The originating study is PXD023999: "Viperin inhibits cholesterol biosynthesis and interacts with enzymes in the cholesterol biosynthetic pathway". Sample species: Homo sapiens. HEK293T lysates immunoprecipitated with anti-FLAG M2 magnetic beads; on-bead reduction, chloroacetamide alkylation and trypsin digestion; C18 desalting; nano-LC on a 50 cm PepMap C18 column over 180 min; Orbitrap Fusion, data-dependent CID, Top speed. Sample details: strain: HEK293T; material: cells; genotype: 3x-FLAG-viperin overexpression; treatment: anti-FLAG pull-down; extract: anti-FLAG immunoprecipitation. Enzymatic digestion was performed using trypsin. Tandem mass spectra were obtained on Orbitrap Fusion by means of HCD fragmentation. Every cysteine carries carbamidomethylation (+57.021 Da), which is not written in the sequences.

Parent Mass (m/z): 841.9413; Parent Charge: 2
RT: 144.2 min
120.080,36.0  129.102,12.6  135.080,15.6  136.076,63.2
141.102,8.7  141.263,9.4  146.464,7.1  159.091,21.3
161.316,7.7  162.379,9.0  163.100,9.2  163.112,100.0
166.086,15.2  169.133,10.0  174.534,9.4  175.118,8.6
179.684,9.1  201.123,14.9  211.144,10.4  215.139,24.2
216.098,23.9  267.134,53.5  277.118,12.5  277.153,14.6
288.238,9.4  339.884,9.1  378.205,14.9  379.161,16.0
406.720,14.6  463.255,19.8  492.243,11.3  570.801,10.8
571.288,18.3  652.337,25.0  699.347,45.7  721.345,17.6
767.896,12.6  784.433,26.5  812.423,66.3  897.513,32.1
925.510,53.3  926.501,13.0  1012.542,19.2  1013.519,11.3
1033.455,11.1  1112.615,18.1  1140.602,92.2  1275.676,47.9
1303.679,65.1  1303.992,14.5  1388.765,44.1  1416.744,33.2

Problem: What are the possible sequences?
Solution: GRDLEQILSQYITF
Conf.: very strong

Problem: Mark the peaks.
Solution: 120.080 [Imm-F]; 136.076 [Imm-Y]; 166.086 [y1]; 201.123 [LS internal]; 215.139 [IT internal]; 216.098 [SQ internal]; 267.134 [y2]; 277.153 [YI internal]; 378.205 [YIT internal]; 379.161 [SQY internal]; 406.720 [b7 2+]; 463.255 [b8 2+]; 492.243 [LSQY internal]; 570.801 [b10 2+]; 571.288 [b5]; 652.337 [b11 2+]; 699.347 [b6]; 784.433 [a7]; 812.423 [b7]; 897.513 [a8]; 925.510 [b8]; 1012.542 [b9]; 1112.615 [y9]; 1140.602 [b10]; 1275.676 [a11]; 1303.679 [b11]; 1416.744 [b12]